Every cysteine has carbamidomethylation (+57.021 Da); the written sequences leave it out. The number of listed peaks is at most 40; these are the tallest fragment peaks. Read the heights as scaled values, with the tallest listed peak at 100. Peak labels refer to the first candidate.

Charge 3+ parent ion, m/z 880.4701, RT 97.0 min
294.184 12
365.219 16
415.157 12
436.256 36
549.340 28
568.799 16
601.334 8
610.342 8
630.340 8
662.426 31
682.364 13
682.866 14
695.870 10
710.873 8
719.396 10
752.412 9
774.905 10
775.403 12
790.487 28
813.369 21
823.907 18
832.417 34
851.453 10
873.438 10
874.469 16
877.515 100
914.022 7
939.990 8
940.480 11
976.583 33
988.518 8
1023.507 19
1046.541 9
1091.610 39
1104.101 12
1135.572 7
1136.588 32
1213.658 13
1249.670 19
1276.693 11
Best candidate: no peptide assigned
Measured neutral mass: 2638.388 Da

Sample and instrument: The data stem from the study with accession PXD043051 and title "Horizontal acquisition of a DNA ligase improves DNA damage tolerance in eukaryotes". Sampled organism(s): Adineta vaga. Conditions of this sample: material: whole animal soluble protein extract. The digest was prepared with trypsin. Instrument used: timsTOF Pro.